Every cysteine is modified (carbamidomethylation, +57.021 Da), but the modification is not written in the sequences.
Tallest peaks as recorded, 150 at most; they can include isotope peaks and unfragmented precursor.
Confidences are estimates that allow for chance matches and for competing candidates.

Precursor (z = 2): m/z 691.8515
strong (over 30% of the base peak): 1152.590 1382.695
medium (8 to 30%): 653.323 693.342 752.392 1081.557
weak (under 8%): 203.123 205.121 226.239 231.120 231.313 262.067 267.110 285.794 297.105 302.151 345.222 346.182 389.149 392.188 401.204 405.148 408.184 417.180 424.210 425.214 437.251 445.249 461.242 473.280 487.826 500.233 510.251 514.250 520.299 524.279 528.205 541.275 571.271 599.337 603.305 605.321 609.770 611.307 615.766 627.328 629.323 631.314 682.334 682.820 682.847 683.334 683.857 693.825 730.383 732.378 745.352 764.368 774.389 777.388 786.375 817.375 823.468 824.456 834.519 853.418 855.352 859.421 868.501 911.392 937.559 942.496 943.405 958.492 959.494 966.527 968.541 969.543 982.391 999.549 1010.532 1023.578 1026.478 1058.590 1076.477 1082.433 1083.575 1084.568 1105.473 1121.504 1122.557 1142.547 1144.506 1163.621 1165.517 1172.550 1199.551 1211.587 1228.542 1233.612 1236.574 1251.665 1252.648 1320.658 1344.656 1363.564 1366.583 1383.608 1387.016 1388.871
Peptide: MVADK(+86.04)VEVYSR
P(correct): 90%
Calculated monoisotopic mass: 1381.6912 Da
Mass error: -2.0 ppm
Explained intensity: 69%
From protein: Heat shock protein 75 kDa, mitochondrial (Trap1, Q9CQN1)
Protein positions: 212-222
Protein's organism: Mus musculus
Residues the ladder does not order: Y9-R11
Marked peaks: y3 +YSR (425.214), y4 +V (524.279), y5 +E (653.323), y6 +V (752.392), y7 +K(+86.04) (966.527), y8 +D (1081.557), y8++ (541.275), y9 +A (1152.590), y10 +V (1251.665), b2 +MV (231.120), b3 +A (302.151), b4 +D (417.180), b5 +K(+86.04) (631.314), b6 +V (730.383), b7 +E (859.421), b8 +V (958.492), y3-NH3 (408.184), a2 (203.123), p-H2O++ (682.847), p-NH3++ (683.334), p (1382.695), internal ADK(+86.04) (401.204)

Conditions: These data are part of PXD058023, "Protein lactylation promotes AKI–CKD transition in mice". Sampled organism(s): Mus musculus. Sample conditions: material: kidney. Digest: trypsin. Spectra from timsTOF Pro. The peak lists were processed by MaxQuant, which moves fragments of known charge to their 1+ m/z.